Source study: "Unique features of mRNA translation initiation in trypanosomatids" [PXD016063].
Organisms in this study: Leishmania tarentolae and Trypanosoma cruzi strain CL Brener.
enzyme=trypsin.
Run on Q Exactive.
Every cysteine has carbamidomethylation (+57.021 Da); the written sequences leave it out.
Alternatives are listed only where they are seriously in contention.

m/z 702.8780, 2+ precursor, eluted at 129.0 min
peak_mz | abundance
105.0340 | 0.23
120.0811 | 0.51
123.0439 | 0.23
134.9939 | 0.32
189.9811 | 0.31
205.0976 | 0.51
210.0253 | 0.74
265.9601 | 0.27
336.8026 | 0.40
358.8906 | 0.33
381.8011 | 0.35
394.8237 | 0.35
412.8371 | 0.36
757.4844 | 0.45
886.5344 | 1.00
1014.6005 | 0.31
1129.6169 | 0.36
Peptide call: FGADGAESLVIGLR (probable, 90%)
PTMs: none; Formula: C62H101N17O20; Calculated monoisotopic mass: 1403.7409 Da; Matched intensity: 45%; Bond coverage: 5 of 13; Source protein: oxoglutarate dehydrogenase (succinyl-transferring) (Tc00.1047053510717.30, Q4CTE8); Position in protein: 279-292; Species: Trypanosoma cruzi; Residues the ladder does not order: F1-G2, G5-A6, S8-R14
Annotated peaks:
120.08 imm F
205.10 b2
757.48 y7
886.53 y8
1014.60 y10
1129.62 y11